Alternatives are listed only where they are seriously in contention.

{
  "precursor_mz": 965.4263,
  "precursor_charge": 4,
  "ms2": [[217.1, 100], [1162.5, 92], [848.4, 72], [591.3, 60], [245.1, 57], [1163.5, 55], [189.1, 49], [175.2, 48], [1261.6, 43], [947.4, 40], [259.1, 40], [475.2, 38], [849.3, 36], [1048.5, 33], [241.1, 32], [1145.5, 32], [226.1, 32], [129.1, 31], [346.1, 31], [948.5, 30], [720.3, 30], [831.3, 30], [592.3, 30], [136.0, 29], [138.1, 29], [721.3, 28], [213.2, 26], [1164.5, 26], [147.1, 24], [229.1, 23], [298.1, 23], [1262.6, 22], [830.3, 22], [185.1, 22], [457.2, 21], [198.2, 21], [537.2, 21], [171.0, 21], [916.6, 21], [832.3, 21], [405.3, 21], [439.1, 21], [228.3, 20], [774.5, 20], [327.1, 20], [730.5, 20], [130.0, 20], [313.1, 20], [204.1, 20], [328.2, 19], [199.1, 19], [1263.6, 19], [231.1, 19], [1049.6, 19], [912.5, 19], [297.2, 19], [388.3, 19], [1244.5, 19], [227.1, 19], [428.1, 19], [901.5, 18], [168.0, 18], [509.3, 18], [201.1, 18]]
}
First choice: no peptide assigned
Measured neutral mass: 3857.676 Da

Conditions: The sample was prepared from Mus musculus. Acquisition was done on Orbitrap Fusion Lumos. The fragment scans are low resolution (about ±0.5 m/z).